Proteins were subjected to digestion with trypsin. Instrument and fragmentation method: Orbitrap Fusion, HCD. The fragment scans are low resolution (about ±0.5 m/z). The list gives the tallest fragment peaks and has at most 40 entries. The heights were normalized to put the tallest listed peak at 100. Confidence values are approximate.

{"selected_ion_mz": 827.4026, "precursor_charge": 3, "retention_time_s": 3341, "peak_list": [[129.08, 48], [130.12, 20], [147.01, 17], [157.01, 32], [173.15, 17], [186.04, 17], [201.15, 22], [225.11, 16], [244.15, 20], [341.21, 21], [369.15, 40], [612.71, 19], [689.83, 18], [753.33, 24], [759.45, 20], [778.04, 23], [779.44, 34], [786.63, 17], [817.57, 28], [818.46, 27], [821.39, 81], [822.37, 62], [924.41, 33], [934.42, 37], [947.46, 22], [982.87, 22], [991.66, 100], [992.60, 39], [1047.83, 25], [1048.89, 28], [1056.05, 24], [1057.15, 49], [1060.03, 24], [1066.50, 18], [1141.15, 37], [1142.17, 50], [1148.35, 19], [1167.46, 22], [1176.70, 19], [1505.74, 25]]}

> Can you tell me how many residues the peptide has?
25 residues.

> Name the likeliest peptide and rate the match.
QGSLINSFKPSGPTAASCQLSSGDK (prob. 90%)

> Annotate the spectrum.
147.01: y1 +K; 924.41: y9; 1066.50: y11 +AA; 1505.74: y16; 753.33: y16^2; 817.57: y17^2 +K; 934.42: y19^2 +SF; 991.66: y20^2 +N; 1047.83: y21^2 +I; 1148.35: y23^2 +SL; 1176.70: y24^2 +G; 186.04: b2 +QG; 129.08: y1-H2O; 244.15: y2-H2O; 369.15: b4-NH3; 947.46: a9; 982.87: y20-H2O^2 or y20-NH3^2; 1167.46: y12 or b24^2; 821.39: precursor-H2O^3

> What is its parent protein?
Nuclear pore complex protein Nup214 (Nup214, Q80U93), residues 1171 to 1195.

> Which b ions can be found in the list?
b2.

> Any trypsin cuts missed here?
No.